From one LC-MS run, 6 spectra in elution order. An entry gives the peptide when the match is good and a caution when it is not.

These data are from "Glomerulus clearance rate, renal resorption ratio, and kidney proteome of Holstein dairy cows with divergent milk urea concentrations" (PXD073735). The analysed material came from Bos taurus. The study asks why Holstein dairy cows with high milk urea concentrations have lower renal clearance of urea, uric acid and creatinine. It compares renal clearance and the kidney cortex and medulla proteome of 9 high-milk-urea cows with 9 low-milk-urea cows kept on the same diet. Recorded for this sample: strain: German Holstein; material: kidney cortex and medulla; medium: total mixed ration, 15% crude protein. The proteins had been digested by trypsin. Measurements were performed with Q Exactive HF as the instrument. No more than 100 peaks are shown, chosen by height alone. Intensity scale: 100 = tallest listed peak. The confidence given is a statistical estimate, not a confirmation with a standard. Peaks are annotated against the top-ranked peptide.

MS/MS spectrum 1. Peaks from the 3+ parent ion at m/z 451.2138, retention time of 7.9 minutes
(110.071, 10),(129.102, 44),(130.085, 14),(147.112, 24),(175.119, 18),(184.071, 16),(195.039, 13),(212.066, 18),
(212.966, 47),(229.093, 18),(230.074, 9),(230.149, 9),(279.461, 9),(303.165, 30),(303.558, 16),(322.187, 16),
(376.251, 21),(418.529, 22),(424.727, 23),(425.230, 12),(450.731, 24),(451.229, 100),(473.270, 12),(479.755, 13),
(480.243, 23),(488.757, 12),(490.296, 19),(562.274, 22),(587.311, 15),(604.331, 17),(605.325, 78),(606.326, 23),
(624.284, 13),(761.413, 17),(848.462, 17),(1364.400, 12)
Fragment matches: 147.112 y1 +K, 376.251 y3 +TK, 490.296 y4 +N, 605.325 y5 +N(+0.98), 303.165 y5(2+), 761.413 y7 +GV, 424.727 y8(2+) +S, 488.757 y9(2+) +Q, 562.274 y10(2+) +M(+15.99), 229.093 b2 +NN, 129.102 y1-18, 130.085 y1-17, 473.270 y4-17, 587.311 y5-18, 479.755 y9-18(2+), 480.243 y9-17(2+), 212.066 b2-17, 230.149 internal TK, 425.230 y8(2+) 13C, 606.326 y5 13C
Ranking:
  NNM(+15.99)QSGVN(+0.98)NTKK (confidence 90%)
  NNM(+15.99)QSGVNN(+0.98)TKK (confidence 5%)
These differ only in where the modification sits.
Mods: oxidation on M3 and deamidation on N8; Calculated monoisotopic mass: 1350.6198 Da; Bond coverage: 8 of 11

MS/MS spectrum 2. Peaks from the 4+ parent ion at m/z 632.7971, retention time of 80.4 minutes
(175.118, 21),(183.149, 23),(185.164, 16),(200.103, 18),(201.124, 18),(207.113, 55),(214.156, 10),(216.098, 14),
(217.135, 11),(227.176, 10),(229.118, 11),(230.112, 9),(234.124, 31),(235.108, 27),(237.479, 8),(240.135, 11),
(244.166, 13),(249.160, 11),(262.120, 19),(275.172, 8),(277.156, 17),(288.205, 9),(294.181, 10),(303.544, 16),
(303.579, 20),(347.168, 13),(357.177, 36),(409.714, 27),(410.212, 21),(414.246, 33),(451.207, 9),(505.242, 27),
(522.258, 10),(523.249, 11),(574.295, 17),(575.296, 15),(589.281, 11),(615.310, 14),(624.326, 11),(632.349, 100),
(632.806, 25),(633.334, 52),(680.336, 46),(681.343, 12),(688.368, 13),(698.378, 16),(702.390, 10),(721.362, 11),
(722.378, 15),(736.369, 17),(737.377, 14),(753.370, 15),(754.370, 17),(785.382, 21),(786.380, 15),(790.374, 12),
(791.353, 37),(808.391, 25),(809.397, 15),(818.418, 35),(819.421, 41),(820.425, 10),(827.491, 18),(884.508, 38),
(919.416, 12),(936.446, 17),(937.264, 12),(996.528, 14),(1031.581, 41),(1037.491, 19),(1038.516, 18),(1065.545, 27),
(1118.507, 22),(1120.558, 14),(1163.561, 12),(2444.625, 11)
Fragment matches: 294.181 y2 +FK, 522.258 y4 +NN, 680.336 y6 +SA, 808.391 y7 +Q, 936.446 y8 +Q, 1037.491 y9 +T, 262.120 b2 +NF, 1118.507 b10, 277.156 y2-17, 505.242 y4-17, 790.374 y7-18, 791.353 y7-17, 919.416 y8-17, 234.124 a2, 681.343 y6 13C, 809.397 y7 13C
Ranking:
  NFNKDGDLVDWWTQQSANNFK via the M+1 peak (confidence 90%)
Mods: none; Calculated monoisotopic mass: 2526.1564 Da; Bond coverage: 8 of 20

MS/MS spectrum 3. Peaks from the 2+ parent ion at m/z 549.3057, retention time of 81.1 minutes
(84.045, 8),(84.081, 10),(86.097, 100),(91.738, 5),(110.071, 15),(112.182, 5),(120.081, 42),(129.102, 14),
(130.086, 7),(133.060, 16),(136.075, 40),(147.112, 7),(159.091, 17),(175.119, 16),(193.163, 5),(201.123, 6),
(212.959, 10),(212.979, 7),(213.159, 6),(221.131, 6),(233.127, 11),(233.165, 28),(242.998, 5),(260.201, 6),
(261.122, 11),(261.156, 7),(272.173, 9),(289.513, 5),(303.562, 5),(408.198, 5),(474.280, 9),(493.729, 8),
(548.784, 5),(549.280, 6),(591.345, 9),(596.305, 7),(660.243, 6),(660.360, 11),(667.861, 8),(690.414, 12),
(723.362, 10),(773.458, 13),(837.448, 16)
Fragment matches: 147.112 y1 +K, 591.345 y4 +LW(+31.99)L, 690.414 y5 +V, 837.448 y6 +M(+15.99), 261.156 b2 +LF, 408.198 b3 +M(+15.99), 129.102 y1-18, 130.086 y1-17, 233.165 a2, 213.159 internal VL, 84.081 Imm-K-17, 86.097 Imm-L/I, 120.081 Imm-F, 159.091 Imm-W
Ranking:
  LFM(+15.99)VLW(+31.99)LK (confidence 75%)

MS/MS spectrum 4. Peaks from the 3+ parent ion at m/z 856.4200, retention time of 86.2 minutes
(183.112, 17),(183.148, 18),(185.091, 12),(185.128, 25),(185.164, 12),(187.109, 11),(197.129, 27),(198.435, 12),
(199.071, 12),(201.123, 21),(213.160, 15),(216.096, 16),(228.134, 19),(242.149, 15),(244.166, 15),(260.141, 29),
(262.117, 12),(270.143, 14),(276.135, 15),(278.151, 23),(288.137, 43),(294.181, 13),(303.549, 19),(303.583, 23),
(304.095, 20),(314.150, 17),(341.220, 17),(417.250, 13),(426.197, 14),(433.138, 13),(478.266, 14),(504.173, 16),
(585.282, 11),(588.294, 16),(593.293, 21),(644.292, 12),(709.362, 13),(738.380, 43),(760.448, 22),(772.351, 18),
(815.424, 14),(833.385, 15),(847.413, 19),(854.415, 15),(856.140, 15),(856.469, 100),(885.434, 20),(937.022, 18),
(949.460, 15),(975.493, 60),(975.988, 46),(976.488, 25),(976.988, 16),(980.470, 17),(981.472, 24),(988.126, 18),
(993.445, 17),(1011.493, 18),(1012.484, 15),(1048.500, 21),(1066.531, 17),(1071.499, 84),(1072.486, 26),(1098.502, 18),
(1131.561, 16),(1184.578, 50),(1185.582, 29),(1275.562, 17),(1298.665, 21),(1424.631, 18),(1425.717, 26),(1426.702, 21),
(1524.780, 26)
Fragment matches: 772.351 y6, 885.434 y7 +L, 1071.499 y9 +GE, 1184.578 y10 +L, 1425.717 y12 +QL, 1524.780 y13 +V, 975.493 y17(2+), 288.137 b2 +IC(+71.04), 1066.531 y19-18(2+), 260.141 a2, 341.220 internal VQL, 426.197 internal PDNV, 433.138 internal C(+71.04)EE, 504.173 internal C(+71.04)EEA, 975.988 y17(2+) 13C, 976.488 y17(2+) 13C2, 976.988 y17(2+) 13C3, 1185.582 y10 13C
Ranking:
  IC(+71.04)EEAPDNVVQLLGELMNQSHR via the M+1 peak (confidence 90%)
Mods: propionamide on C2; Calculated monoisotopic mass: 2565.2316 Da; Bond coverage: 8 of 21

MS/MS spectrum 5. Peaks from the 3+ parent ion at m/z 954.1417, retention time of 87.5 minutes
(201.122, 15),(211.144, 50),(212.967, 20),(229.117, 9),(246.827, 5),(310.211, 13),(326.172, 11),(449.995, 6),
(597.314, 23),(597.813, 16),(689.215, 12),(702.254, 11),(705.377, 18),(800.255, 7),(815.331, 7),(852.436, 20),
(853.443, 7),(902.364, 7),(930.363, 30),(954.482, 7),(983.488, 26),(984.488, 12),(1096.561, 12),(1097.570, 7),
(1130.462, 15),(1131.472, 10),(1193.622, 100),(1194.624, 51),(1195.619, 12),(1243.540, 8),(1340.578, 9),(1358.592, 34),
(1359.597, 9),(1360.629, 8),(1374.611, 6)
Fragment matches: 705.377 y7, 852.436 y8 +F, 983.488 y9 +M, 1096.561 y10 +L, 1193.622 y11 +P, 597.314 y11(2+), 229.117 b2 +DI, 1130.462 b10, 1243.540 b11 +L, 1358.592 b12 +D, 1340.578 b12-18, 201.122 a2, 211.144 internal PL, 310.211 internal PLV, 326.172 internal LDP, 597.813 y11(2+) 13C, 853.443 y8 13C, 984.488 y9 13C, 1097.570 y10 13C, 1131.472 b10 13C, 1194.624 y11 13C, 1195.619 y11 13C2, 1359.597 b12 13C
Ranking:
  DISILQC(+47.98)HGDLDPLVPLMFGSLTAEK (confidence 35%)

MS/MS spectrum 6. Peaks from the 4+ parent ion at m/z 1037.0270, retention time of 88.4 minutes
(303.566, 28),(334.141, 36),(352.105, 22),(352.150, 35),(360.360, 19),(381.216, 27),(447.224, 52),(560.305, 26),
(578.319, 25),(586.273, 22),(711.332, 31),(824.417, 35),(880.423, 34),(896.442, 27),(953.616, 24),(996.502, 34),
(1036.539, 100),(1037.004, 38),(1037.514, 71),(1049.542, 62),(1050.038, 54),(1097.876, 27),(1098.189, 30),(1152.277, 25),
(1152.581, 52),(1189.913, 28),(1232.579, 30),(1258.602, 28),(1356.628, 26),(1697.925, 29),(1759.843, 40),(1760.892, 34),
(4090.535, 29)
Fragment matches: 381.216 y3 +AYK, 711.332 y6 +SNE, 824.417 y7 +L, 996.502 y9 +TA, 1258.602 y11 +DF, 1759.843 y15, 880.423 y15(2+), 1049.542 y18(2+) +PLK, 352.150 b3 +SYT, 578.319 b5 +LL, 1760.892 b31(2+), 334.141 b3-18, 447.224 b4-18, 560.305 b5-18, 1050.038 y18(2+) 13C
Ranking:
  SYTLLLYAWEGWHNAAGIPLKPLYQDFTALSNEAYK via the M+1 peak (confidence 85%)
  SYTLLLYAWEGWHN(+0.98)AAGIPLKPLYQDFTALSNEAYK (confidence 5%)
Deamidation and a 13C precursor both add about 1 Da.
Mods: none; Calculated monoisotopic mass: 4143.0782 Da; Bond coverage: 10 of 35